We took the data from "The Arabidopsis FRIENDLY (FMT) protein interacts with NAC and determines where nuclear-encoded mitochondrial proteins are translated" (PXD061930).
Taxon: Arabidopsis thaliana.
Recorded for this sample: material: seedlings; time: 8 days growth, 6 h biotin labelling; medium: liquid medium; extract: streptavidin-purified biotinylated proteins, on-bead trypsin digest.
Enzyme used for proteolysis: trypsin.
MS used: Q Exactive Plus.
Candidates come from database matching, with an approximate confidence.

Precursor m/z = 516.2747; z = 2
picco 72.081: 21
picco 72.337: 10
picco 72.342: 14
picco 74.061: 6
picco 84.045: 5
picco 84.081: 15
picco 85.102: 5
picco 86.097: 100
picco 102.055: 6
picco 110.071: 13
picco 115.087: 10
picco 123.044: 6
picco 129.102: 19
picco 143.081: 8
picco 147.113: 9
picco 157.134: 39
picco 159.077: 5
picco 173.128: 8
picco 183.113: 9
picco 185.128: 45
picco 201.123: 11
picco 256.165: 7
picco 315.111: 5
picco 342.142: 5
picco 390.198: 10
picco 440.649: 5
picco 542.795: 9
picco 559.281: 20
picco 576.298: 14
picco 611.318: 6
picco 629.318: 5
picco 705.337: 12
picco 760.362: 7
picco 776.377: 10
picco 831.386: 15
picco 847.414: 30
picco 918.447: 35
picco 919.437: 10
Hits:
1) LAAAESVNEK [0.99]
Mods: none | Theoretical neutral mass: 1030.5295 Da | Precursor mass error: +5.2 ppm | Share of listed intensity explained: 70% | Observed mass: 1030.535 Da
Identified fragments: 72.081 V immonium; 84.045 E-H2O immonium; 84.081 K-NH3 immonium; 86.097 L/I immonium; 102.055 E immonium; 115.087 AA-CO internal; 129.102 y1-H2O; 143.081 AA internal; 147.113 y1; 157.134 a2; 185.128 b2; 256.165 b3; 390.198 y3; 576.298 y5; 705.337 y6; 776.377 y7; 847.414 y8; 918.447 y9